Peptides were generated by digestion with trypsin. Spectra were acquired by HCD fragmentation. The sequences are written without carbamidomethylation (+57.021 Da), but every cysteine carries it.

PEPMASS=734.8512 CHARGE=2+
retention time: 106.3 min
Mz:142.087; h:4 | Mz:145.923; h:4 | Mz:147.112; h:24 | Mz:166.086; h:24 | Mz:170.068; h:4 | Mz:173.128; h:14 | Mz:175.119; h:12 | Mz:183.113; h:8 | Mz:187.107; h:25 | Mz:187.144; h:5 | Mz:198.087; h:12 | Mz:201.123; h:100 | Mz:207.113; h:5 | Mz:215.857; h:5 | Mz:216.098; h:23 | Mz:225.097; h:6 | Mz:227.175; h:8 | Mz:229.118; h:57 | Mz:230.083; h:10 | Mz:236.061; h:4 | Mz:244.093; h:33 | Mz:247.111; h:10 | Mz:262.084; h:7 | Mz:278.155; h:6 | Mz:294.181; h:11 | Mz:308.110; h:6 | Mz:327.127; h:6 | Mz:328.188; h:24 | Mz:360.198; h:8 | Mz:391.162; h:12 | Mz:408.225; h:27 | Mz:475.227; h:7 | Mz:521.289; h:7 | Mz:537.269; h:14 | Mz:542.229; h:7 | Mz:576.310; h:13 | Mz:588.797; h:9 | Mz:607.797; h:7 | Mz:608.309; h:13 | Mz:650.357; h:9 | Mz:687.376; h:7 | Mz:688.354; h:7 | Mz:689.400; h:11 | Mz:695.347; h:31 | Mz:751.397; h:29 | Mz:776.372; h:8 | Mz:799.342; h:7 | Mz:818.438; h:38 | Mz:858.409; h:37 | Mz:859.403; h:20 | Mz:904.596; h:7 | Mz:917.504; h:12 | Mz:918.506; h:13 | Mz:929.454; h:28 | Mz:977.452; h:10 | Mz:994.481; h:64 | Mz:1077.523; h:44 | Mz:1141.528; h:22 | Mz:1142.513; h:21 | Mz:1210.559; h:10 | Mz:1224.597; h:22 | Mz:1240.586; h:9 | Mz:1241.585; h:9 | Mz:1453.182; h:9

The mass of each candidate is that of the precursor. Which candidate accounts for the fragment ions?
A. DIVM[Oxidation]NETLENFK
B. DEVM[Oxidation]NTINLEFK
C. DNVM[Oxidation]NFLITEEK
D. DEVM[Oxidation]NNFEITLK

Pick A, DIVM[Oxidation]NETLENFK.

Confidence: very strong
Assignments: 147.11 y1; 294.18 y2; 408.23 y3; 537.27 y4; 650.36 y5; 751.40 y6; 994.48 y8; 1141.53 y9; 1240.59 y10; 229.12 b2; 328.19 b3; 475.23 b4; 977.45 y8-NH3; 1077.52 y9-CH4SO; 201.12 a2; 360.20 int. IVM[Oxidation]; 391.16 int. ENF; 1241.59 y10 isotope